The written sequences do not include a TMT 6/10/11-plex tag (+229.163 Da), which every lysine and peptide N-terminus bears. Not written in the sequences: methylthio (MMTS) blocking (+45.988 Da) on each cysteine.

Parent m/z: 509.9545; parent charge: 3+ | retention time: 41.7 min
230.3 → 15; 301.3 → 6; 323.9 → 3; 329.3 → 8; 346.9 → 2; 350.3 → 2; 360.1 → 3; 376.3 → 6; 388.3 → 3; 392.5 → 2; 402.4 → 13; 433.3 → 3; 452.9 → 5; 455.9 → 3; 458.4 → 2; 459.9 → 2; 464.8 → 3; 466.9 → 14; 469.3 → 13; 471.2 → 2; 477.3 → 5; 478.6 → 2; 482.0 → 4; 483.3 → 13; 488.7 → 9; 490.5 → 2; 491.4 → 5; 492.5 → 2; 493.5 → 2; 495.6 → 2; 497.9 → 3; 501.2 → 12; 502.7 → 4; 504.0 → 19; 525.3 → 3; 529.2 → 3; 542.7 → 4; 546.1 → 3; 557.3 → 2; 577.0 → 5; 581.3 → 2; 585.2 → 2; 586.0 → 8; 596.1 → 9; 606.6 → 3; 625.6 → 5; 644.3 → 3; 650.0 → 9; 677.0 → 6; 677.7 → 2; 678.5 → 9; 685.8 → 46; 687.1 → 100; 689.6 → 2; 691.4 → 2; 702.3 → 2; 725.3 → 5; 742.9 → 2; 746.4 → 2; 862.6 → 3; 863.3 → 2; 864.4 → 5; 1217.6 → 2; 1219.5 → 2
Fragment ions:
376.3: y1 +K
525.3: y2 +C
596.1: y3 +A
725.3: y4 +E
606.6: y6²⁺ +KE
402.4: b3²⁺ +SKE
466.9: b4²⁺ +E
577.0: b6²⁺ +AC
504.0: p-H2O³⁺
Candidates: {"SKEEACK": "good"}
Modifications: only the fixed ones | Elemental formula: C56[13C]12H117N12[15N]3O19S2 | Theoretical neutral mass: 1526.8405 Da | Precursor error: +0.8 ppm | Intensity explained: 17% | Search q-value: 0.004 | Taxon: Homo sapiens | Precursor neutral mass: 1526.842 Da | Residues whose order the peaks leave open: K2-E3

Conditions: Organism(s): Homo sapiens. Enzyme used for proteolysis: trypsin. MS2 spectra: CID, acquired on Orbitrap Fusion Lumos. Fragment m/z values are accurate only to about 0.5.